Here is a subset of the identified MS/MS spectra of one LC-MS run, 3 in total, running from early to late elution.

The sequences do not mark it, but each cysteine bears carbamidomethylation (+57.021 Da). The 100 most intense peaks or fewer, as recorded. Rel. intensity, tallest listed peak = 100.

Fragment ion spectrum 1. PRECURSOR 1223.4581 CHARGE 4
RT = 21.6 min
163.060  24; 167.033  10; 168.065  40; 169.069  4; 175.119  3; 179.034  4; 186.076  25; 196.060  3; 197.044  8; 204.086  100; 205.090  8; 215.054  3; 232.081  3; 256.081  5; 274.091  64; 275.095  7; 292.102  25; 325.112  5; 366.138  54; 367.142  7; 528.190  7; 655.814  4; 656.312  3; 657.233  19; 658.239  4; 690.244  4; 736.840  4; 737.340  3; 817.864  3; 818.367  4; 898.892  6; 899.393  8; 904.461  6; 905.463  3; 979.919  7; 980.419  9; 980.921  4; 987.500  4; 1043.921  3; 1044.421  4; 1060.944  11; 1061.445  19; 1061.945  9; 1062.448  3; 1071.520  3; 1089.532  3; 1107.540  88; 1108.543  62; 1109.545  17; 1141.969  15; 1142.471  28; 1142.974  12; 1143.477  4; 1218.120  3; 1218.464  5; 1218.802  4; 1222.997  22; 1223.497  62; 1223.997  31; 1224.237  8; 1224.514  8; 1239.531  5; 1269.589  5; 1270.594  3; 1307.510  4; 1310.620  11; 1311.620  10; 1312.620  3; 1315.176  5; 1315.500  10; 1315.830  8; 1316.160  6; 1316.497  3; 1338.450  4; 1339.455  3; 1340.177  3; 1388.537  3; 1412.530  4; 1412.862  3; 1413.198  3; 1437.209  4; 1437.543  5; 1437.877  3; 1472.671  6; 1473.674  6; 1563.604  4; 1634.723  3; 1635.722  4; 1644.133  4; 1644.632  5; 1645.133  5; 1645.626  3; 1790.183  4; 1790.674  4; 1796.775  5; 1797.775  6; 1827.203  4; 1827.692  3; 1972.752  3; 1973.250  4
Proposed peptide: GPN[Glycan:HexNAc5Hex6Fuc1NeuAc3]CSEPECPGNCHLR - 90%
Mods: an N-glycan of composition HexNAc5Hex6Fuc1NeuAc3 on N3
Order not shown by the fragments: G1-E6, E8-L15
Explained peaks:
m/z 175.119: y(1) +R
m/z 1142.471: y(9)
m/z 1239.531: y(10) +P
m/z 168.065: ox HexNAc-2H2O
m/z 186.076: ox HexNAc-H2O
m/z 204.086: ox HexNAc
m/z 274.091: ox NeuAc-H2O
m/z 292.102: ox NeuAc
m/z 366.138: ox HexHexNAc
m/z 528.190: ox Hex2HexNAc
m/z 657.233: ox HexHexNAcNeuAc
m/z 1043.921: Y1^2
m/z 1307.510: Y4^2
m/z 1388.537: Y5^2
m/z 169.069: ox HexNAc-2H2O iso1
m/z 205.090: ox HexNAc iso1
m/z 275.095: ox NeuAc-H2O iso1
m/z 367.142: ox HexHexNAc iso1
m/z 658.239: ox HexHexNAcNeuAc iso1
m/z 1044.421: Y1^2 iso1
m/z 1143.477: y(9) iso1

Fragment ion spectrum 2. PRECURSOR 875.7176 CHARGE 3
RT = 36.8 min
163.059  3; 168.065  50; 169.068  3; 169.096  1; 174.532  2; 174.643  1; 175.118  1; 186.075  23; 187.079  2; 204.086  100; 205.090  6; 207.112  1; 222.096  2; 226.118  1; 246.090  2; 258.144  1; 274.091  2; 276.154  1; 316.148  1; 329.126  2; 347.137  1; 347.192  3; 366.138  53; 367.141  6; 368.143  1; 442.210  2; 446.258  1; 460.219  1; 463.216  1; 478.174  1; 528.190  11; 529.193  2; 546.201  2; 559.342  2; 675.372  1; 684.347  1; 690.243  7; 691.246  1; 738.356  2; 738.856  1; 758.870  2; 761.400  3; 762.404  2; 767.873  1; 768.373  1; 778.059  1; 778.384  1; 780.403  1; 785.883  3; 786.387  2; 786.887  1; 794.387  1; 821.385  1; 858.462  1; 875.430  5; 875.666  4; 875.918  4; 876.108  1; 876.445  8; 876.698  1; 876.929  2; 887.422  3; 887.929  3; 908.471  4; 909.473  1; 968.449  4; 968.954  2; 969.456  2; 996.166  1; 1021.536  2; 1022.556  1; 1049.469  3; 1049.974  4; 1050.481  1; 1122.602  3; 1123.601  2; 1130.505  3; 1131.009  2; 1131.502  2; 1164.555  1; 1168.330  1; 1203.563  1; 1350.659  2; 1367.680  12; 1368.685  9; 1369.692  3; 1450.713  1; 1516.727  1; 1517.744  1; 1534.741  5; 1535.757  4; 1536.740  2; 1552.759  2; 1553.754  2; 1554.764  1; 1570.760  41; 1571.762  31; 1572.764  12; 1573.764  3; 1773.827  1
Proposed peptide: N[Glycan:HexNAc3Hex4]MTLFSDLVAEK - 90%
Mods: an N-glycan of composition HexNAc3Hex4 on N1
Order not shown by the fragments: N1-M2, S6-D7, A10-K12
Explained peaks:
m/z 347.192: y(3) +AEK
m/z 446.258: y(4) +V
m/z 559.342: y(5) +L
m/z 761.400: y(7) +SD
m/z 908.471: y(8) +F
m/z 1021.536: y(9) +L
m/z 1122.602: y(10) +T
m/z 246.090: b(2) +NM
m/z 347.137: b(3) +T
m/z 258.144: y(2)-H2O
m/z 329.126: b(3)-H2O
m/z 442.210: b(4)-H2O
m/z 168.065: ox HexNAc-2H2O
m/z 186.075: ox HexNAc-H2O
m/z 204.086: ox HexNAc
m/z 366.138: ox HexHexNAc
m/z 528.190: ox Hex2HexNAc
m/z 684.347: Y0^2
m/z 785.883: Y1^2
m/z 887.422: Y2^2
m/z 968.449: Y3^2
m/z 1049.469: Y4^2
m/z 1130.505: Y5^2
m/z 1367.680: Y0
m/z 1570.760: Y1
m/z 316.148: internal-SDL
m/z 463.216: internal-LFSD
m/z 169.068: ox HexNAc-2H2O iso1
m/z 187.079: ox HexNAc-H2O iso1
m/z 205.090: ox HexNAc iso1
m/z 367.141: ox HexHexNAc iso1
m/z 368.143: ox HexHexNAc iso2
m/z 529.193: ox Hex2HexNAc iso1
m/z 762.404: y(7) iso1
m/z 786.387: Y1^2 iso1
m/z 786.887: Y1^2 iso2
m/z 887.929: Y2^2 iso1
m/z 909.473: y(8) iso1
m/z 968.954: Y3^2 iso1
m/z 969.456: Y3^2 iso2
m/z 1049.974: Y4^2 iso1
m/z 1050.481: Y4^2 iso2
m/z 1123.601: y(10) iso1
m/z 1131.009: Y5^2 iso1
m/z 1131.502: Y5^2 iso2
m/z 1368.685: Y0 iso1
m/z 1369.692: Y0 iso2
m/z 1571.762: Y1 iso1
m/z 1572.764: Y1 iso2
m/z 1573.764: Y1 iso3

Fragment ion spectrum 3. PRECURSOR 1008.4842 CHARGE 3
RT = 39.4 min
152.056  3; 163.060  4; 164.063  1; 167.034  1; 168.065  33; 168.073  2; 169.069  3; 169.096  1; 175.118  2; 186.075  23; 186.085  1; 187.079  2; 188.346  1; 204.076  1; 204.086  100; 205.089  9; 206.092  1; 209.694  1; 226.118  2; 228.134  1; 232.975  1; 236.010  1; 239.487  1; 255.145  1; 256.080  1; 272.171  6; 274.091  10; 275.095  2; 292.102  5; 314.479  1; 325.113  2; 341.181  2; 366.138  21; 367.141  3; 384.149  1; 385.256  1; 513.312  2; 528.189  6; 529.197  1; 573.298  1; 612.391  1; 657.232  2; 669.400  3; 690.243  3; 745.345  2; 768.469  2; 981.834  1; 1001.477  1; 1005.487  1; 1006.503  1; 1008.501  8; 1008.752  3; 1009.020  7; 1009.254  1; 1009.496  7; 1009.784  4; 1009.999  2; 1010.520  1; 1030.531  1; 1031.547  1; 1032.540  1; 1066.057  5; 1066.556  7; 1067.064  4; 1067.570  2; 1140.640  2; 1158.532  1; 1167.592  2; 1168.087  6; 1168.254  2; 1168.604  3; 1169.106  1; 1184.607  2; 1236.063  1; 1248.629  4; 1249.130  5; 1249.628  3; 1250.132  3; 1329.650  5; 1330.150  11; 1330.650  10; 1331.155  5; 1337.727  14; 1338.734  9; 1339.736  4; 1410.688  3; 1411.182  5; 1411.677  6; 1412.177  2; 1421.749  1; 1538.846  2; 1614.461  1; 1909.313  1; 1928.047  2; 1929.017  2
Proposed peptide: LNYSLPTGQWVGVQLPR carrying about 1095 Da of N-glycan of unsettled composition - 90%
Explained peaks:
m/z 175.118: y(1) +R
m/z 272.171: y(2) +P
m/z 385.256: y(3) +L
m/z 513.312: y(4) +Q
m/z 669.400: y(6) +GV
m/z 768.469: y(7) +V
m/z 1337.727: y(12)
m/z 255.145: y(2)-NH3
m/z 573.298: b(5)-H2O
m/z 168.065: ox HexNAc-2H2O
m/z 186.075: ox HexNAc-H2O
m/z 204.086: ox HexNAc
m/z 366.138: ox HexHexNAc
m/z 528.189: ox Hex2HexNAc
m/z 1066.057: Y1^2
m/z 1167.592: Y2^2
m/z 1248.629: Y3^2
m/z 1329.650: Y4^2
m/z 1410.688: Y5^2
m/z 1928.047: Y0
m/z 186.085: internal-GQ
m/z 228.134: internal-VQ
m/z 169.069: ox HexNAc-2H2O iso1
m/z 187.079: ox HexNAc-H2O iso1
m/z 205.089: ox HexNAc iso1
m/z 206.092: ox HexNAc iso2
m/z 367.141: ox HexHexNAc iso1
m/z 529.197: ox Hex2HexNAc iso1
m/z 1066.556: Y1^2 iso1
m/z 1067.064: Y1^2 iso2
m/z 1067.570: Y1^2 iso3
m/z 1249.130: Y3^2 iso1
m/z 1249.628: Y3^2 iso2
m/z 1250.132: Y3^2 iso3
m/z 1330.150: Y4^2 iso1
m/z 1330.650: Y4^2 iso2
m/z 1331.155: Y4^2 iso3
m/z 1338.734: y(12) iso1
m/z 1339.736: y(12) iso2
m/z 1411.182: Y5^2 iso1
m/z 1411.677: Y5^2 iso2
m/z 1412.177: Y5^2 iso3

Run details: Tissue samples come in paired C and N pieces from nine donors (G2–G10), possibly cancer and adjacent normal tissue. Plasma and RB samples were processed in triplicate with additional pretreatment variants (SMSC, RPR). The digest was prepared with trypsin. The fragments were produced by HCD.